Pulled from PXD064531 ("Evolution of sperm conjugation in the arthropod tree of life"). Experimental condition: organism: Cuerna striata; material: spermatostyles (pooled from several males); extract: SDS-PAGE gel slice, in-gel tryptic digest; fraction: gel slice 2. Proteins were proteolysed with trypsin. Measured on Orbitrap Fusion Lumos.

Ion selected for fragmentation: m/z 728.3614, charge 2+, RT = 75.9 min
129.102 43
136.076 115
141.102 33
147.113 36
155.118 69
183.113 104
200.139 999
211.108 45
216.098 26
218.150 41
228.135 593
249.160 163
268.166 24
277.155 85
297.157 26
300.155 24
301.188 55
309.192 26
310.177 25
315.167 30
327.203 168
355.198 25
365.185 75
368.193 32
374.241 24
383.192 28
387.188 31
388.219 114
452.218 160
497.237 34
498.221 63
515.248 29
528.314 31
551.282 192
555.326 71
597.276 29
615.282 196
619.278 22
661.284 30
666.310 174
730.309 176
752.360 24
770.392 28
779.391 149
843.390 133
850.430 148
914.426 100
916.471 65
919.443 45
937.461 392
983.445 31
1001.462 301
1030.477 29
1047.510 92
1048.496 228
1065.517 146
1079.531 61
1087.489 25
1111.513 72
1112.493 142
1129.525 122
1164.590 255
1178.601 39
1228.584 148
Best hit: NIVQSALDYSM[+15.9949]AK
Conf.: almost certain
Modifications: oxidation on M11
Elemental formula: C62H102N16O22S
Calculated mass: 1454.7075 Da
Bond coverage: 11 of 12
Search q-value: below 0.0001
Peak annotations: 129.102 is y1-H2O | 136.076 is immonium Y | 147.113 is y1 | 200.139 is a2 | 211.108 is b2-NH3 | 216.098 is internal QS | 218.150 is y2 | 228.135 is b2 | 297.157 is internal VQS-H2O | 300.155 is internal ALD | 301.188 is y3-CH4SO | 309.192 is b3-H2O | 310.177 is b3-NH3 | 315.167 is internal VQS | 327.203 is b3 | 365.185 is y3 | 387.188 is internal SALD | 388.219 is y4-CH4SO | 452.218 is y4 | 551.282 is y5-CH4SO | 597.276 is y5-H2O | 615.282 is y5 | 666.310 is y6-CH4SO | 730.309 is y6 | 779.391 is y7-CH4SO | 843.390 is y7 | 850.430 is y8-CH4SO | 914.426 is y8 | 937.461 is y9-CH4SO | 983.445 is y9-H2O | 1001.462 is y9 | 1065.517 is y10-CH4SO | 1111.513 is y10-H2O | 1112.493 is y10-NH3 | 1129.525 is y10 | 1164.590 is y11-CH4SO | 1228.584 is y11